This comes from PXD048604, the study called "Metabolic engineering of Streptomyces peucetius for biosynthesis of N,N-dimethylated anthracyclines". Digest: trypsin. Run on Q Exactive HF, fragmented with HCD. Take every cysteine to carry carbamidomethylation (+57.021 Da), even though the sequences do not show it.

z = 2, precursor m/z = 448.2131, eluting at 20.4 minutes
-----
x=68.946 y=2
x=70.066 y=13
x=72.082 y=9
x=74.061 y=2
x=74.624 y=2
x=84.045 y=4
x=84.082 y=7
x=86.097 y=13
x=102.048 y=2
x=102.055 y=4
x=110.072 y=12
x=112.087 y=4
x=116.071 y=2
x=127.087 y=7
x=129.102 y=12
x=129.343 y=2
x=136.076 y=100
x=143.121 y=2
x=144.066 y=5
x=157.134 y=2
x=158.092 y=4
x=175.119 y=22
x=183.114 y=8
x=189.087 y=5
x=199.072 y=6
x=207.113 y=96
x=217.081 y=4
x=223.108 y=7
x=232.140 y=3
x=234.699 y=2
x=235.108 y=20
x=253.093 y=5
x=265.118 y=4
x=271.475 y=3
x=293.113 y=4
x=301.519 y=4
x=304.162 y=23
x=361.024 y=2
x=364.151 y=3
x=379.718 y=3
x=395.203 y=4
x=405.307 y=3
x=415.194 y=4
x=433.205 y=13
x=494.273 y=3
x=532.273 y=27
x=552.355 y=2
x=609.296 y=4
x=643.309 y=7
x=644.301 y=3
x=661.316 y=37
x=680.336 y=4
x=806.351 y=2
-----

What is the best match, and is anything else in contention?
  AYEVEER (99%)

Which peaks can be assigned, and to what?
imm. V (72.08), imm. E-H2O (84.05), imm. E (102.06), imm. R-NH3 (112.09), imm. Y (136.08), y_1-NH3+ (158.09), y_1+ (175.12), a_2+ (207.11), b_2+ (235.11), internal YE-CO (265.12), internal YE (293.11), y_2+ (304.16), b_3+ (364.15), y_3-H2O+ (415.19), y_3+ (433.21), y_4+ (532.27), y_5-H2O+ (643.31), y_5+ (661.32)